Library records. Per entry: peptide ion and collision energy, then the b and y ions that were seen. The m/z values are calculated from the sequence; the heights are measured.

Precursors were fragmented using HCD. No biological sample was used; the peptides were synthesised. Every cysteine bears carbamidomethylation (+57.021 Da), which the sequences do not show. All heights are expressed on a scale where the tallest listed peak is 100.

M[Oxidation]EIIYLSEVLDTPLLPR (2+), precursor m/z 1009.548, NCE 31
175.12 6 y1
272.17 39 y2
277.09 40 b2
385.26 5 y3
390.17 100 b3
503.25 25 b4
595.39 29 y5
666.32 14 b5
696.44 47 y6
779.40 5 b6
811.47 18 y7
866.43 1 b7
924.55 22 y8
995.48 2 b8
1023.62 18 y9
1094.54 3 b9
1152.66 14 y10
1239.69 46 y11
1352.78 25 y12
1515.84 28 y13
1628.93 12 y14

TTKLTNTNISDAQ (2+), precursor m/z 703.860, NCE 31
147.08 100 y1
203.10 9 b2
218.11 50 y2
331.20 6 b3
333.14 9 y3
420.17 24 y4
437.74 11 b8^2
444.28 19 b4
494.28 9 b9^2
533.26 6 y5
545.33 10 b5
595.31 7 b11^2
647.30 7 y6
659.37 8 b6
748.35 3 y7
760.42 9 b7
874.46 23 b8
987.55 18 b9
1074.58 5 b10
1189.61 17 b11
1260.64 12 b12

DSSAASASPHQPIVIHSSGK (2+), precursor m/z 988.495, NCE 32
147.11 3 y1
203.07 5 b2
204.13 7 y2
291.17 14 y3
361.14 10 b4
378.20 44 y4
432.17 18 b5
515.26 59 y5
519.20 7 b6
590.24 7 b7
601.84 17 y11^2
628.34 32 y6
650.36 23 y12^2
677.27 6 b8
693.88 9 y13^2
727.41 13 y7
729.40 7 y14^2
772.91 18 y15^2
799.90 8 b16^2
808.43 15 y16^2
843.42 11 b17^2
843.95 7 y17^2
886.93 4 b18^2
887.47 8 y18^2
911.39 20 b10
915.44 7 b19^2
930.98 16 y19^2
937.55 100 y9
1039.44 51 b11
1065.61 16 y10
1202.66 18 y11
1249.58 14 b13
1299.72 86 y12
1348.65 28 b14
1386.75 23 y13
1457.79 15 y14
1461.73 30 b15
1544.82 23 y15
1598.79 10 b16
1615.86 7 y16

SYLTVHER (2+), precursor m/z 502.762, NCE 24
175.12 7 y1
251.10 74 b2
270.65 2 y4^2
304.16 9 y2
321.17 10 y5^2
364.19 17 b3
377.71 71 y6^2
441.22 34 y3
459.25 17 y7^2
465.23 10 b4
540.29 32 y4
564.30 2 b5
641.34 100 y5
701.36 3 b6
754.42 80 y6
830.40 3 b7
917.48 1 y7

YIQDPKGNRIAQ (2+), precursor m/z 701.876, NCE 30
147.08 19 y1
218.11 4 y2
277.15 20 b2
393.73 2 y7^2
405.21 9 b3
442.26 49 y8^2
487.30 2 y4
499.77 5 y9^2
520.24 23 b4
536.78 6 b9^2
563.80 25 y10^2
593.32 5 b10^2
601.34 2 y5
620.34 14 y11^2
628.84 14 b11^2
658.36 17 y6
786.46 5 y7
883.51 100 y8
998.54 22 y9
1126.60 17 y10

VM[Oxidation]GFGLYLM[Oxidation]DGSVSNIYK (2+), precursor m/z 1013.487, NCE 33
147.11 36 y1
247.11 73 b2
304.13 78 b3
310.18 84 y2
423.26 18 y3
451.20 17 b4
508.22 7 b5
537.30 32 y4
565.26 5 y10^2
621.31 38 b6
624.34 95 y5
703.34 4 y12^2
723.40 20 y6
784.37 14 b7
810.44 14 y7
867.46 86 y8
897.45 5 b8
982.48 100 y9
1129.52 61 y10
1242.60 46 y11
1405.67 45 y12
1575.77 6 y14

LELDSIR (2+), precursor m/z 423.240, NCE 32
175.12 15 y1
243.13 27 b2
288.20 3 y2
375.24 44 y3
490.26 31 y4
603.35 100 y5
732.39 47 y6

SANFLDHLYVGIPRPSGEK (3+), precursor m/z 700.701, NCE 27
147.11 40 y1
159.08 60 b2
273.12 39 b3
385.71 25 y7^2
393.18 9 b7^2
420.19 20 b4
470.76 12 y9^2
517.26 11 y5
520.30 8 y10^2
601.83 21 y11^2
609.30 11 b11^2
658.37 29 y12^2
673.36 22 y6
726.90 62 y13^2
770.42 100 y7
784.41 92 y14^2
840.95 94 b15^2
898.44 19 b8
914.49 81 y16^2
940.52 39 y9
971.51 63 y17^2
977.49 47 b18^2
1039.59 15 y10
1061.51 18 b9
1202.65 12 y11
1217.59 30 b11

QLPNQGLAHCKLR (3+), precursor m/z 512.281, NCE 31
175.12 5 y1
242.15 8 b2
288.20 2 y2
357.20 4 y5^2
392.72 3 y6^2
416.30 2 y3
449.26 2 y7^2
477.77 10 y8^2
541.80 7 y9^2
576.33 9 y4
581.30 5 b5
598.82 22 y10^2
638.33 2 b6
647.35 100 y11^2
703.89 1 y12^2
713.39 9 y5
784.42 9 y6
897.51 2 y7
954.53 7 y8
1082.59 3 y9
1196.63 1 y10

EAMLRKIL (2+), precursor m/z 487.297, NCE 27
132.10 22 y1
201.09 37 b2
245.19 25 y2
332.13 11 b3
373.28 7 y3
387.26 34 y6^2
421.75 100 b7^2
422.78 53 y7^2
529.38 25 y4
642.47 38 y5
729.41 58 b6
773.51 67 y6
842.49 16 b7
844.54 9 y7

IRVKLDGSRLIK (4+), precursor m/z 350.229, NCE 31
147.11 56 y1
249.18 8 b4^2
260.20 10 y2
270.19 58 b2
305.72 45 b5^2
337.22 71 y6^2
342.55 86 b9^3
343.89 2 y9^3
363.24 13 b6^2
369.26 17 b3
380.24 18 b10^3
394.73 71 y7^2
417.93 9 b11^3
428.94 18 y11^3
451.28 27 y8^2
497.36 100 b4
513.31 38 b9^2
529.38 10 y4
569.86 14 b10^2
610.44 5 b5
616.41 5 y5
673.44 30 y6
725.47 3 b6
788.46 30 y7
901.55 3 y8

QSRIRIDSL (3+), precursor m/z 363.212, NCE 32
132.10 12 y1
219.13 3 y2
321.20 7 b5^2
377.74 9 b6^2
435.25 100 b7^2
447.24 5 y4
478.77 10 b8^2
480.29 4 y8^2
485.28 3 b4
603.35 2 y5
716.43 1 y6